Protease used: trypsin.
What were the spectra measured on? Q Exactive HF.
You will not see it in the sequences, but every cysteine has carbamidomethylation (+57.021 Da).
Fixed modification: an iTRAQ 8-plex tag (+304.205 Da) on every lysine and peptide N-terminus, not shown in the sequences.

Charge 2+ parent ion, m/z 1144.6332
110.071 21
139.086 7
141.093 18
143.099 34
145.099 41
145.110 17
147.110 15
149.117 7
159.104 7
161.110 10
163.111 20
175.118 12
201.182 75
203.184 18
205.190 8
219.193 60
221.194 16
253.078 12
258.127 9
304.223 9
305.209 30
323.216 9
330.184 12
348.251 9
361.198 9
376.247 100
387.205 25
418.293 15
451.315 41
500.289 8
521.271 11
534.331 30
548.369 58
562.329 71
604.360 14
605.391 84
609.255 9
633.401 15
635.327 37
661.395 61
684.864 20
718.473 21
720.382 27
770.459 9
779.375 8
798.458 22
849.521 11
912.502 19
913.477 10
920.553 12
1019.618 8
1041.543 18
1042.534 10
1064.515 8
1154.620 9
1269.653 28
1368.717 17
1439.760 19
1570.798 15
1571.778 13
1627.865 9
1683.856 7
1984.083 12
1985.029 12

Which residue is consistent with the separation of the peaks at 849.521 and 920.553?
The separation is 71.032, consistent with alanine (A) at residue mass 71.037.

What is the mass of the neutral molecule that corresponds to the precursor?
2287.252 Da, found by subtracting 1.00728 from the m/z and multiplying the difference by 2.

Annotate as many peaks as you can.
immonium H (110.07), cleaved tag (305.21), a1 (348.25), b1 (376.25), y1 (451.32), a2 (534.33), y2 (548.37), b2 (562.33), y3 (605.39), a3 (633.40), b8^2 (635.33), b3 (661.40), b9^2 (684.86), y4 (718.47), b10^2 (720.38), a4 (770.46), b4 (798.46), y5 (849.52), b5 (912.50), y6 (920.55), y7 (1019.62), b6 (1041.54), b7 (1154.62), b8 (1269.65), b9 (1368.72), b10 (1439.76), b11 (1570.80), y12 (1627.87), b12 (1683.86)

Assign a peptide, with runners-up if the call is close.
AWVHNELDVAMIGPK [99%]

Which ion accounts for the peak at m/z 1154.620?
Assignment for m/z 1154.620: b7, i.e. the first 7 residues (AWVHNEL), charge 1+.

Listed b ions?
b1, b2, b3, b4, b5, b6, b7, b8, b9, b10, b11 and b12.